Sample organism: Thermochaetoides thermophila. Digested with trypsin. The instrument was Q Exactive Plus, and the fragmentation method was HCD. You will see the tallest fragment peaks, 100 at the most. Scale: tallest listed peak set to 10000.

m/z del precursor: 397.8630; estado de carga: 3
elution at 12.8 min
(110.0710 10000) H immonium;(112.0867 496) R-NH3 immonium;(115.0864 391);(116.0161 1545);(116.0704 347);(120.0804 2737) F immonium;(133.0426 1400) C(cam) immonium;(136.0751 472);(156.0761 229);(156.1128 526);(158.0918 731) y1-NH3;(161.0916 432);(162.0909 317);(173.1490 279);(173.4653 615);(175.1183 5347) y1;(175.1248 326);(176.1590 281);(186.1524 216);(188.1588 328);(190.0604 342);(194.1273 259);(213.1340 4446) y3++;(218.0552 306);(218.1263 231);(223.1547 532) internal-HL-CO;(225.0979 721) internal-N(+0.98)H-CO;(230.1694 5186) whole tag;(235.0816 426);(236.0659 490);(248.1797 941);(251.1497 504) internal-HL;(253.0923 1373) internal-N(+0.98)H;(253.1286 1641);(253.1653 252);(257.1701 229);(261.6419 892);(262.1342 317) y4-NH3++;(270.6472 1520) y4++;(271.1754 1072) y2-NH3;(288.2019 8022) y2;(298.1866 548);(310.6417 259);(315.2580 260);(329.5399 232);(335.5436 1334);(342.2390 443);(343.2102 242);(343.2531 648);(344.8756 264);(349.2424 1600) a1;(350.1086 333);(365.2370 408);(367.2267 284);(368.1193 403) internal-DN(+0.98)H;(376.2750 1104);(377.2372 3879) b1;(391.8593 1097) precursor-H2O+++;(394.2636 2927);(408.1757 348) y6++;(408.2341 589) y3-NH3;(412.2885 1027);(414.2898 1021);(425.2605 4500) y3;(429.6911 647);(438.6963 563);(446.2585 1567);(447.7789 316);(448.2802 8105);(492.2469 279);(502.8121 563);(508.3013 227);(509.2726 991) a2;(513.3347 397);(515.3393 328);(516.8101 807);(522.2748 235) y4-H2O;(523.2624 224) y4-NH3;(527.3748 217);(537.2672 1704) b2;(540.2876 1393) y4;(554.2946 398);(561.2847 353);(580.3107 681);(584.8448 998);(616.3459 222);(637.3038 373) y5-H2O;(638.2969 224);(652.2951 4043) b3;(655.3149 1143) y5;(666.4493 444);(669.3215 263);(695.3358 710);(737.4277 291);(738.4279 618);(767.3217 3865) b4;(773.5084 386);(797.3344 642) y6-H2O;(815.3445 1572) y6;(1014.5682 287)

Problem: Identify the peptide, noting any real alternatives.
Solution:
1. (+229.16)-FC(+57.02)DN(+0.98)HLR 99%

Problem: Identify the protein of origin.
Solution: Phenol 2-monooxygenase-like protein (CTHT_0053520, G0SDZ2, Chaetomium thermophilum), residues 356 to 362.